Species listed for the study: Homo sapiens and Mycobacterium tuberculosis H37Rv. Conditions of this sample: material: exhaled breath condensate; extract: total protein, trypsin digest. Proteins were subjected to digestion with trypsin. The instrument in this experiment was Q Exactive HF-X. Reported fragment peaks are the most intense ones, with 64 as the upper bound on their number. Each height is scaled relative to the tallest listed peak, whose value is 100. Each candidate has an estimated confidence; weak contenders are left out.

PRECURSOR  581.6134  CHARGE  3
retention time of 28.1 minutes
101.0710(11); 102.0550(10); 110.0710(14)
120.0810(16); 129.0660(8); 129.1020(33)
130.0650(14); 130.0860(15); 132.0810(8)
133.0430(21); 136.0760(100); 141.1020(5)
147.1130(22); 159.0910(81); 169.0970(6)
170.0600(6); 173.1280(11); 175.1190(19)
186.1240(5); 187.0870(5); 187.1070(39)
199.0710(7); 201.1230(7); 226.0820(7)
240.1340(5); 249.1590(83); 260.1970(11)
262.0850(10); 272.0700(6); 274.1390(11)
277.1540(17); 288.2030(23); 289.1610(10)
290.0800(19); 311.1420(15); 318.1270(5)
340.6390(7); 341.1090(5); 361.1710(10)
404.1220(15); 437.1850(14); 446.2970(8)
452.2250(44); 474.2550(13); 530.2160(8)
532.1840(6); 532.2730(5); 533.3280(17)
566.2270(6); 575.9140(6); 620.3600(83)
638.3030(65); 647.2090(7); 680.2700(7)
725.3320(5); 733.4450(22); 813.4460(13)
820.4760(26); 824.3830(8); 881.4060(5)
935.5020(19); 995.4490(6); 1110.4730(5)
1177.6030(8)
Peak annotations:
- immonium Q, 101.0710
- immonium E, 102.0550
- y1-H2O, 129.1020
- y1-NH3, 130.0860
- immonium C(cam), 133.0430
- immonium Y, 136.0760
- y1, 147.1130
- int(SI-CO), 173.1280
- int(SI), 201.1230
- a2, 249.1590
- y2, 260.1970
- int(C[Carbamidomethyl]E-CO), 262.0850
- int(C[Carbamidomethyl]E-H2O), 272.0700
- int(SK[Carboxymethyl]), 274.1390
- b2, 277.1540
- int(C[Carbamidomethyl]E), 290.0800
- int(SSK[Carboxymethyl]), 361.1710
- int(C[Carbamidomethyl]EN), 404.1220
- b3, 437.1850
- y3, 446.2970
- int(ISSK[Carboxymethyl]), 474.2550
- int(C[Carbamidomethyl]ENQ), 532.1840
- y4, 533.3280
- b4, 566.2270
- y5, 620.3600
- b5, 680.2700
- y12-NH3(2+), 725.3320
- y6, 733.4450
- y7, 820.4760
- y8, 935.5020
- y10, 1177.6030
ID: YIC[Carbamidomethyl]ENQDSISSK[Carboxymethyl]LK
Match probability: 0.75
Measured neutral mass: 1741.818 Da